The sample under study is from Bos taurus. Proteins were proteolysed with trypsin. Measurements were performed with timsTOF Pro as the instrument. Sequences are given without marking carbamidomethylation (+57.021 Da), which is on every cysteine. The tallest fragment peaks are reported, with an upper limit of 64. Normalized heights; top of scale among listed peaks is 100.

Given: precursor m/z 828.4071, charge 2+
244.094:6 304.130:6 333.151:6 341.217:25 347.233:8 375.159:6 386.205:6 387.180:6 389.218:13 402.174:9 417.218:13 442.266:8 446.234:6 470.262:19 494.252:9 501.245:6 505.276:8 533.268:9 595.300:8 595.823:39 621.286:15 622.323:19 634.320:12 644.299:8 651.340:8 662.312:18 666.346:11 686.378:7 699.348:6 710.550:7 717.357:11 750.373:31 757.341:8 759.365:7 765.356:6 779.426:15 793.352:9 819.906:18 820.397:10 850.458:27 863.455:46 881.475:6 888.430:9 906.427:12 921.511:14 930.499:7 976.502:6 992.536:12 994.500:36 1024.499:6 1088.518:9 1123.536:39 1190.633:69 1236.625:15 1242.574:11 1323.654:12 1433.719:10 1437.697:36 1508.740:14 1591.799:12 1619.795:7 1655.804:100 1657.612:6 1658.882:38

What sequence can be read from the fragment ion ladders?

Precursor (2+) at m/z 828.4071: neutral mass 1654.800 Da.

y ladder (C-terminus first), start = water + proton (19.018):
y(n) 347.233: +328.215 = a stretch that the mass alone does not identify
y(n) 494.252: +147.019 = M(+15.99)
y(n) 622.323: +128.071 = Q
y(n) 750.373: +128.050 = Q
y(n) 863.455: +113.082 = L/I
y(n) 994.500: +131.045 = M
y(n) 1123.536: +129.036 = E
y(n) 1236.625: +113.089 = L/I
y(n) 1323.654: +87.029 = S
y(n) 1437.697: +114.043 = possibly N, or G + G
y(n) 1508.740: +71.043 = A
The whole peptide (MH+) lies 147.07 above the last y ion, matching F

Reading the b ions from the N-terminus, with a proton (1.007) as the start:
b(n) 333.151: +332.144 = a stretch that the mass alone does not identify
b(n) 533.268: +200.117 = a gap that fits L/I + S, or T + V (order open)
b(n) 662.312: +129.044 = E
b(n) 793.352: +131.040 = M
b(n) 906.427: +113.075 = L/I

Combined: FA[gap 114.043]SLEMLQQM(ox)[gap 328.215]. These steps give only the mass of each gap. L is written for L/I.

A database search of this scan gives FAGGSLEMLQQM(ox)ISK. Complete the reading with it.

GG accounts for the 114.043 gap (calc. 114.043).
ISK accounts for the 328.215 gap (calc. 328.211).
Peptide mass: 1654.806 Da (calculated).

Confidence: confident, 99%
Matched peaks:
| m/z | ion |
|---|---|
| 333.151 | b4 |
| 347.233 | y3 |
| 402.174 | b5-H2O |
| 494.252 | y4 |
| 501.245 | internal MLQQ |
| 505.276 | a6 |
| 533.268 | b6 |
| 622.323 | y5 |
| 644.299 | b7-H2O |
| 662.312 | b7 |
| 686.378 | y6-CH4SO |
| 750.373 | y6 |
| 765.356 | a8 |
| 793.352 | b8 |
| 819.906 | precursor-NH3++ |
| 863.455 | y7 |
| 888.430 | b9-H2O |
| 906.427 | b9 |
| 930.499 | y8-CH4SO |
| 976.502 | y8-H2O |
| 994.500 | y8 |
| 1123.536 | y9 |
| 1236.625 | y10 |
| 1323.654 | y11 |
| 1437.697 | y13 |
| 1508.740 | y14 |
| 1655.804 | precursor |